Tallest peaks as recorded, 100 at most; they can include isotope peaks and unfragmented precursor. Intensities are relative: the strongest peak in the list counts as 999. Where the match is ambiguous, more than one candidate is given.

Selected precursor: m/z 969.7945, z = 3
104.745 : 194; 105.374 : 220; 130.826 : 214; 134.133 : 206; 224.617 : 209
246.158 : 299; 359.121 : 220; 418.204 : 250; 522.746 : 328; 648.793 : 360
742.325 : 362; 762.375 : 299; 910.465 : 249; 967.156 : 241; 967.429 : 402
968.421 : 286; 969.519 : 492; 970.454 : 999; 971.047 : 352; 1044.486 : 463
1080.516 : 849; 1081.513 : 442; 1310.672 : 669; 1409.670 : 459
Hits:
  M[Oxidation]HQLSEPQIM[Oxidation]SIASELSTMTIEGDAR: 0.55
  other: 0.45
Precursor neutral mass: 2906.362 Da
Annotation: 246.158 -> y2, 418.204 -> y4, 648.793 -> b11-H2O^2+, 742.325 -> b6, 967.429 -> b8, 1080.516 -> b9, 1081.513 -> b9 iso1, 1409.670 -> y13

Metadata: Sample species: Saccharomyces cerevisiae. Recorded for this sample: material: mitochondria; genotype: wild type; method: Orbitrap Exploris 480, DDA positive mode. The peptides come from proteins digested with trypsin. Tandem mass spectra were obtained by HCD.